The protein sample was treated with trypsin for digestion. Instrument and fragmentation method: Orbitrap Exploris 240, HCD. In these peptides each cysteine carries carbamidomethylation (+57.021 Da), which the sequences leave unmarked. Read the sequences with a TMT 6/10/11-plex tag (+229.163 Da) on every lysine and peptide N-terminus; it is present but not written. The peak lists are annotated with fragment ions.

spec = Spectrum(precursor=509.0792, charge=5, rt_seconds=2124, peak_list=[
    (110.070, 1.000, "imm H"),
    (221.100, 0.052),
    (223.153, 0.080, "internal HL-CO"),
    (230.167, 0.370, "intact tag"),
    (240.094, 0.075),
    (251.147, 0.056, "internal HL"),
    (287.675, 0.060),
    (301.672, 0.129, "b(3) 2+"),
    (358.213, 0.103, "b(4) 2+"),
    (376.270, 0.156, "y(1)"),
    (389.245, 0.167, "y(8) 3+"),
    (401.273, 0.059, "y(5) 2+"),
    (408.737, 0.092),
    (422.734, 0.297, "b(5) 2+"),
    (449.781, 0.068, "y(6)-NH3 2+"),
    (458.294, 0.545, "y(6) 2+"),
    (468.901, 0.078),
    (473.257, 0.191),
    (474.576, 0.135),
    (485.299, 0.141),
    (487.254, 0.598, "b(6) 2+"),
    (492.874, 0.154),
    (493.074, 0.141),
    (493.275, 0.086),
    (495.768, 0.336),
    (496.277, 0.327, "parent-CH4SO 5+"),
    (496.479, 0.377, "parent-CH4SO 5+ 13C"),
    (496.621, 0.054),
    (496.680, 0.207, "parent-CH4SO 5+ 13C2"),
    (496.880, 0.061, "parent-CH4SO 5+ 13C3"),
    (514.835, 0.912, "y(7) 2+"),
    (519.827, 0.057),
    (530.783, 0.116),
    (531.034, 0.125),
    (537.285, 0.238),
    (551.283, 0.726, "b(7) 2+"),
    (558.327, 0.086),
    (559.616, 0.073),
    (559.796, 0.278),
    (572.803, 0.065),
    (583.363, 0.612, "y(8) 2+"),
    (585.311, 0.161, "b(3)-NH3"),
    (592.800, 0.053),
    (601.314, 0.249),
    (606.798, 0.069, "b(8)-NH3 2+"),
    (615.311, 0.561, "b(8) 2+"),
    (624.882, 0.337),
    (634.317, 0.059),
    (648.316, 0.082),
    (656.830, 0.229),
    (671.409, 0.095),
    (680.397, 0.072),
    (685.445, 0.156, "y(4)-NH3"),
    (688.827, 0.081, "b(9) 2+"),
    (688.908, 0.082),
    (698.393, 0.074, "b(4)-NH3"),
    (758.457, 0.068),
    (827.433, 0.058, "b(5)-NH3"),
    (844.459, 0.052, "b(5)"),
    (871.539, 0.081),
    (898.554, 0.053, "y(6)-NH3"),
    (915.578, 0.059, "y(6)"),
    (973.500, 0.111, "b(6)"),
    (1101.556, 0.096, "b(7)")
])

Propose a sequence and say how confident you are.
1. RSELEEQQM[+15.9949]HLNVGLRK - 99%